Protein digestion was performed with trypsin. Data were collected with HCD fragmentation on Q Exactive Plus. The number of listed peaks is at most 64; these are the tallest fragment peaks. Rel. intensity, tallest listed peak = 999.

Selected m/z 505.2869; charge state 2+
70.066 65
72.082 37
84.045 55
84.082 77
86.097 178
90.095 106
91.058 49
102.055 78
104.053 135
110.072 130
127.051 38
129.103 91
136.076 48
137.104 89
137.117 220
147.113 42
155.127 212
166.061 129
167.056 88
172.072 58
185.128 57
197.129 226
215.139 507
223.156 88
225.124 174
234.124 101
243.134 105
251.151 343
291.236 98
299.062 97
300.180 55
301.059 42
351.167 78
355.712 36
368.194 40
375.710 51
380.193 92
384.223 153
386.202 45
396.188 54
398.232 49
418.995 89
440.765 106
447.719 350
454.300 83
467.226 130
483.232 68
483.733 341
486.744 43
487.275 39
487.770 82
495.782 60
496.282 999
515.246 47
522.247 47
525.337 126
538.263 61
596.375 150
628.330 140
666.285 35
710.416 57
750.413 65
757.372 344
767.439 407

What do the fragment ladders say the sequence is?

The precursor ion at m/z 505.2869 carries charge 2+, so its neutral mass is 1008.559 Da.

Starting from water plus a proton (19.018), the y series reads from the C-terminus:
y1 155.127: +136.109 = K(+8.01)
y2 291.236: +136.109 = K(+8.01)
y3 454.300: +163.064 = Y
y4 525.337: +71.037 = A
y5 596.375: +71.038 = A
y6 710.416: +114.041 = N
y7 767.439: +57.023 = G
From the last y ion up to MH+: 242.13 = a mass that would fit E + L/I, or K + N

Partial sequence: <242.13>GNAAYK(+8)K(+8).

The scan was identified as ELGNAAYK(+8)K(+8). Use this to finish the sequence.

242.13: EL, 242.127 by calculation
Its calculated mass is 1008.557 Da, and the precursor gives 1008.559.

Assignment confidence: very strong, 99%
Assigned peaks:
155.127: y1
291.236: y2
454.300: y3
525.337: y4
596.375: y5
710.416: y6
355.712: y6++
767.439: y7
384.223: y7++
440.765: y8++
243.134: b2
137.117: y1-H2O
750.413: y7-NH3
375.710: y7-NH3++
225.124: b2-H2O
396.188: b4-H2O
467.226: b5-H2O
538.263: b6-H2O
102.055: a1
215.139: a2
496.282: precursor-H2O++
172.072: int. GN
300.180: int. YK(+8)
84.045: Imm-E-H2O
86.097: Imm-L/I
136.076: Imm-Y